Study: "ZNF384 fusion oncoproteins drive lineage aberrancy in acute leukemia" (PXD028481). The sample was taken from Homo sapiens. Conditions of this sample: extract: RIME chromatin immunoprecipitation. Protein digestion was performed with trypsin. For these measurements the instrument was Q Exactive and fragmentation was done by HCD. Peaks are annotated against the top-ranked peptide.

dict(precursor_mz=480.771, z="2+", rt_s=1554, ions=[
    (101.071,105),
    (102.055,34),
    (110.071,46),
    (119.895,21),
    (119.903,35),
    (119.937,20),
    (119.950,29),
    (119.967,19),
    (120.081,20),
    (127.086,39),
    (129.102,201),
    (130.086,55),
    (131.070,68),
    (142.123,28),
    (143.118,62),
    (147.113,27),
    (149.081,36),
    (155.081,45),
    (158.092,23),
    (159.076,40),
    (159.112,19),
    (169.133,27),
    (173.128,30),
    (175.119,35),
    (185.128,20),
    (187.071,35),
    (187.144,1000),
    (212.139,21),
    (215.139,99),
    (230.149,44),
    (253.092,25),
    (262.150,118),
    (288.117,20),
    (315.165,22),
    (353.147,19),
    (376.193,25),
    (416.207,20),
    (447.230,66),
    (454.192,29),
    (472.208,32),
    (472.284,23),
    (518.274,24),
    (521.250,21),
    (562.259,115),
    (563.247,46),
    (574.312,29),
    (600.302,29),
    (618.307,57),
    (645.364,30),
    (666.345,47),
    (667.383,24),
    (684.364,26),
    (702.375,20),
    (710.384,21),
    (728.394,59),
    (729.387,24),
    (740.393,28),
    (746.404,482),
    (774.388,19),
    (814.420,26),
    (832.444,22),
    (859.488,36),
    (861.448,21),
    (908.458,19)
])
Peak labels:
102.055  imm. E
129.102  y1-H2O
130.086  y1-NH3
147.113  y1
187.144  a2
215.139  b2
600.302  y5-H2O
618.307  y5
728.394  y6-H2O
746.404  y6
859.488  y7
Rank 1: TLKINDEK - 0.95
Formula: C41H73N11O15; Theoretical neutral mass: 959.5288 Da; Backbone bonds with an ion: 4 of 7; From protein: Brefeldin A-inhibited guanine nucleotide-exchange protein 2 (ARFGEF2, Q9Y6D5); Protein's organism: Homo sapiens; Observed mass: 959.527 Da